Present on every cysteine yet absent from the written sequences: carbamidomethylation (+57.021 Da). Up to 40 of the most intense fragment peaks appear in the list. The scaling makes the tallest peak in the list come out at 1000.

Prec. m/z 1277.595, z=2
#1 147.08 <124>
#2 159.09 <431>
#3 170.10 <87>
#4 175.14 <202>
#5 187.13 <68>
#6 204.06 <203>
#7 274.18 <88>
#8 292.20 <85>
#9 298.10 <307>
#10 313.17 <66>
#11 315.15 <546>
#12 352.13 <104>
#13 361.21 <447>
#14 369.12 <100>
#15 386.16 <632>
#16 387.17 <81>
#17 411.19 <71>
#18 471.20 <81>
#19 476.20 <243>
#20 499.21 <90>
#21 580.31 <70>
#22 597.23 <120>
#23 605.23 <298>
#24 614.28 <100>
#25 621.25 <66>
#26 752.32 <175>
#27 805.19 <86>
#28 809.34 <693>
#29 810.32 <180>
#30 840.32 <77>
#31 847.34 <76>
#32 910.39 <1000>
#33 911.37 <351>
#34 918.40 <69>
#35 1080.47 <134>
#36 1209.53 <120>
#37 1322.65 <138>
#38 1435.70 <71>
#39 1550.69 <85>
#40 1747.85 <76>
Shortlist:
- WQALDENM[+15.9949]DLLEGITGFEDSVR 99%
Mods: oxidation on M8
Formula: C110H168N28O40S
Theoretical neutral mass: 2553.1693 Da
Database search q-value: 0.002
Peptide ends: one end was not made by the enzyme
Matched peaks:
y8	910.39
y7	809.34
b3	386.16
b2	315.15
y3	361.21
y8 13C	911.37
b2-17	298.10
y5	605.23
y4	476.20
y1	175.14
y7 13C	810.32
y6	752.32
y12	1322.65
y10	1080.47
b5-17	597.23
y11	1209.53
b5	614.28
b3-17	369.12
b4	499.21
y2	274.18
y14	1550.69
b3 13C	387.17
a4	471.20
b7-17	840.32
y13	1435.70

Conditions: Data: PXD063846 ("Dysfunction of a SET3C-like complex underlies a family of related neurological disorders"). This one is from Mus musculus. The peptides result from digestion with trypsin. Method used for fragmentation: HCD. Fragments were measured at unit resolution, so match them within 0.5 m/z.